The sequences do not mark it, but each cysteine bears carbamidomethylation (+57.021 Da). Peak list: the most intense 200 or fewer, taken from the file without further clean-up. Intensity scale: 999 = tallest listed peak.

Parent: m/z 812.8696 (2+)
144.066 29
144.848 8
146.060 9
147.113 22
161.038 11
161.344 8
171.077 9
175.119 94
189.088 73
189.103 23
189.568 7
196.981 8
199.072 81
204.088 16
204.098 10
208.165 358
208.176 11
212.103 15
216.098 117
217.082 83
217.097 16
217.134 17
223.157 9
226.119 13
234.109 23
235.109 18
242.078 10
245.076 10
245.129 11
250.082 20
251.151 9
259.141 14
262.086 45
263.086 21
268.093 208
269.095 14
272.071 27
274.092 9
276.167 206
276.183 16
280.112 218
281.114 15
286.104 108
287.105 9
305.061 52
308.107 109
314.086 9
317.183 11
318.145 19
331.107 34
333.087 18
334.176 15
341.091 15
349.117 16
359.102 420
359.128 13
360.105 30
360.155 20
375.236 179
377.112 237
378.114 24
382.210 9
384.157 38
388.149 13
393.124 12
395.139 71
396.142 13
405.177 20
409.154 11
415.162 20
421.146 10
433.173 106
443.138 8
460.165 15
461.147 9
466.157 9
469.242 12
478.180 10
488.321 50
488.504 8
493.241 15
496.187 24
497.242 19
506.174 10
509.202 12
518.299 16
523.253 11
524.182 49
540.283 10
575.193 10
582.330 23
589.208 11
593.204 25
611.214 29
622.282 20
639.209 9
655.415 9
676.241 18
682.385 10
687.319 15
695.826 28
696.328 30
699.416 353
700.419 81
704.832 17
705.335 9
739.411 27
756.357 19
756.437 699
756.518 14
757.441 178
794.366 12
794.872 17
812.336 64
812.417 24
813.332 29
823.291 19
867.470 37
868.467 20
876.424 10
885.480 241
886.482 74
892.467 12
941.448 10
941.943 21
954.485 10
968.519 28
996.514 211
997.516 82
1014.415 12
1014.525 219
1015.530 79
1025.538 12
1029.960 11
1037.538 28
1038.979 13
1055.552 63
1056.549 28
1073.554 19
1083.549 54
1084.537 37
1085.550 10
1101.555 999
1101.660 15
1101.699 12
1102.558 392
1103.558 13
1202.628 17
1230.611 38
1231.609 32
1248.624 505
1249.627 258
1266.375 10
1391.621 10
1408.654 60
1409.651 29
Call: DTCFST[Formyl]EGPNLVTR, 0.90
Modifications: formylation on T6
Elemental formula: C67H105N19O26S
Monoisotopic mass: 1623.7199 Da
Mass error: +2.9 ppm
Explained intensity: 74%
Bond coverage: 11 of 13
Source protein: Albumin (Alb, P07724)
Location: 589-602
Taxon: Mus musculus
Observed mass: 1623.725 Da
Residues the ladder does not order: D1-T2, P9-N10
Annotation:
175.119: y1
189.088: a2
199.072: b2-H2O
212.103: internal-PN
217.082: b2
217.097: internal-FS-H2O
235.109: internal-FS
259.141: y2-NH3
262.086: internal-TC
276.167: y2
280.112: internal-CF-CO
281.114: internal-CF-CO 13C
308.107: internal-CF
349.117: a3
359.102: b3-H2O
360.105: b3-H2O 13C
375.236: y3
377.112: b3
378.114: b3 13C
382.210: internal-GPNL
395.139: internal-CFS
396.142: internal-CFS 13C
409.154: internal-TCF
488.321: y4
496.187: a4
506.174: b4-H2O
524.182: b4
593.204: b5-H2O
611.214: b5
682.385: y6-NH3
695.826: y12-H2O++
696.328: y12-H2O++ 13C
699.416: y6
700.419: y6 13C
704.832: y12++
705.335: y12++ 13C
739.411: y7-NH3
756.437: y7
757.441: y7 13C
867.470: y8-H2O
868.467: y8-H2O 13C
885.480: y8
886.482: y8 13C
996.514: y9-H2O
997.516: y9-H2O 13C
1014.525: y9
1015.530: y9 13C
1083.549: y10-H2O
1084.537: y10-NH3
1101.555: y10
1102.558: y10 13C
1103.558: y10 13C2
1230.611: y11-H2O
1231.609: y11-H2O 13C
1248.624: y11
1249.627: y11 13C
1391.621: y12-NH3
1408.654: y12
1409.651: y12 13C

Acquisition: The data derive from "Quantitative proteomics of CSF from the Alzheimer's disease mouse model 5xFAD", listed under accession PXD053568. Sampled organism(s): Mus musculus. Experimental condition: material: cerebrospinal fluid. Proteins were digested with trypsin. Tandem mass spectra were obtained on Q Exactive HF by means of HCD fragmentation.